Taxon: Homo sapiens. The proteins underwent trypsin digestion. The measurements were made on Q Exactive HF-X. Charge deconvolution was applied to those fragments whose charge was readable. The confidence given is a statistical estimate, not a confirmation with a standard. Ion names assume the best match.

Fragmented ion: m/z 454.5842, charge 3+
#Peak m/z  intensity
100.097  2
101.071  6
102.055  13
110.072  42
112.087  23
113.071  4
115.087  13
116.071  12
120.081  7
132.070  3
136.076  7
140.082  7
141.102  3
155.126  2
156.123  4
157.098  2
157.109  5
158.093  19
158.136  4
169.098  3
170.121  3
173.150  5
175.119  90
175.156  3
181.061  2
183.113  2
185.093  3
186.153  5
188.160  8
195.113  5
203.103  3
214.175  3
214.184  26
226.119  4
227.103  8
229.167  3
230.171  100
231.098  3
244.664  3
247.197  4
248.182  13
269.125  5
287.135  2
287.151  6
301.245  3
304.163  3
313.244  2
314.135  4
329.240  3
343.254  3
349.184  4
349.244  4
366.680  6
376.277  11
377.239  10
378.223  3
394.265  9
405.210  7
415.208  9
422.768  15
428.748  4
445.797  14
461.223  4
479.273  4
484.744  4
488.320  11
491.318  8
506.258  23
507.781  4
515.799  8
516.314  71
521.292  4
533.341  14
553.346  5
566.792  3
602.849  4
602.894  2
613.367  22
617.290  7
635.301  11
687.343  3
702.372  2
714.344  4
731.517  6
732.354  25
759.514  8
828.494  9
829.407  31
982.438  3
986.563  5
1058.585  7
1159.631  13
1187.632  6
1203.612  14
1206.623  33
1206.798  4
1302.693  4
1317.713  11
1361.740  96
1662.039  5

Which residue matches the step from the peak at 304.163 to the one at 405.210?
Measured gap 101.047 versus residue mass 101.048: a match to threonine (T).

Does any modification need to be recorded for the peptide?
Yes. The peptide carries the following: a TMT 6/10/11-plex tag on the N-terminus.

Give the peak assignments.
y1 +R = 175.119, y2 +E = 304.163, y3 +T = 405.210, y4 +T = 506.258, y5 +E = 635.301, y6 +P = 732.354, y6²⁺ = 366.680, y7 +P = 829.407, y7²⁺ = 415.208, b1 +(tmt)-F = 377.239, b2 +R = 533.341, b5²⁺ +PPE = 428.748, b6²⁺ +T = 479.273, b7 +T = 1058.585, b8 +E = 1187.632, y1-H2O = 157.109, y1-NH3 = 158.093, y2-NH3 = 287.135, y5-H2O = 617.290, y6-H2O = 714.344, y8-NH3²⁺ = 484.744, b2-NH3 = 516.314, b3-NH3 = 613.367, a1 = 349.244, a8 = 1159.631, p = 1361.740, immonium E = 102.055, immonium R-NH3 = 112.087, immonium F = 120.081, whole tag = 230.171

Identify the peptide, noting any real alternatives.
  (tmt)-FRPPETTER: 99%

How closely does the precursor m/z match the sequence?
Calculated m/z 454.5840 implies an error of +0.4 ppm.

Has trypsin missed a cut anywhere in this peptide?
No, none.